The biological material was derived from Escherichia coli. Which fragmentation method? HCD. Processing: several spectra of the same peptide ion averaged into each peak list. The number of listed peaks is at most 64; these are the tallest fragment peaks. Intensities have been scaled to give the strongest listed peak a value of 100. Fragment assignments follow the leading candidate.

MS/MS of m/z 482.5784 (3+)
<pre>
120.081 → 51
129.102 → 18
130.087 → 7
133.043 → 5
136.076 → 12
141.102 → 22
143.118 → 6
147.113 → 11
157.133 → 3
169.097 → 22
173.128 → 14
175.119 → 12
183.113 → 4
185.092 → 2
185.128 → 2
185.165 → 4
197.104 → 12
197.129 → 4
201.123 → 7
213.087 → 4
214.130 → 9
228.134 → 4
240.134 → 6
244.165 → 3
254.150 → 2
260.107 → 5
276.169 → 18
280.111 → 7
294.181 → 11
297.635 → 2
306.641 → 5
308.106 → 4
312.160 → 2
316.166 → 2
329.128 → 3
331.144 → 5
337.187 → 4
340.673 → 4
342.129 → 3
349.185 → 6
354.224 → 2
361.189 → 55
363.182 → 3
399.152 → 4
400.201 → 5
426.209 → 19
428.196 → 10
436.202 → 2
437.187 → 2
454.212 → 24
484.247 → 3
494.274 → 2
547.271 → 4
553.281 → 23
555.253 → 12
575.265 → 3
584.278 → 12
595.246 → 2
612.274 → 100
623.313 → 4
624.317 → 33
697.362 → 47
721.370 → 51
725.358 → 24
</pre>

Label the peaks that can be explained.
147.113 (y(1) +K); 294.181 (y(2) +F); 454.212 (y(3) +C[+57.0215]); 553.281 (y(4) +V); 624.317 (y(5) +A); 721.370 (y(6) +P); 361.189 (y(6)(2+)); 214.130 (b(2) +GR); 426.209 (b(4) +PD); 555.253 (b(5) +E); 612.274 (b(6) +G); 306.641 (b(6)(2+)); 725.358 (b(7) +I); 363.182 (b(7)(2+)); 129.102 (y(1)-H2O); 130.087 (y(1)-NH3); 276.169 (y(2)-H2O); 436.202 (y(3)-H2O); 437.187 (y(3)-NH3); 197.104 (b(2)-NH3); 595.246 (b(6)-NH3); 297.635 (b(6)-H2O(2+)); 584.278 (a(6)); 697.362 (a(7)); 141.102 (int PA-CO); 169.097 (int PA); 185.092 (int PD-CO); 213.087 (int PD); 260.107 (int VC[+57.0215]); 280.111 (int C[+57.0215]F-CO); 308.106 (int C[+57.0215]F); 331.144 (int AVC[+57.0215]); 342.129 (int PDE); 399.152 (int PDEG); 428.196 (int PAVC[+57.0215]); 575.265 (int PAVC[+57.0215]F); 120.081 (imm F); 133.043 (imm C(cam))

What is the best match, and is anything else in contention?
GRPDEGIPAVC[+57.0215]FK (near certain)

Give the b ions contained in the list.
b2, b4, b5, b6 and b7.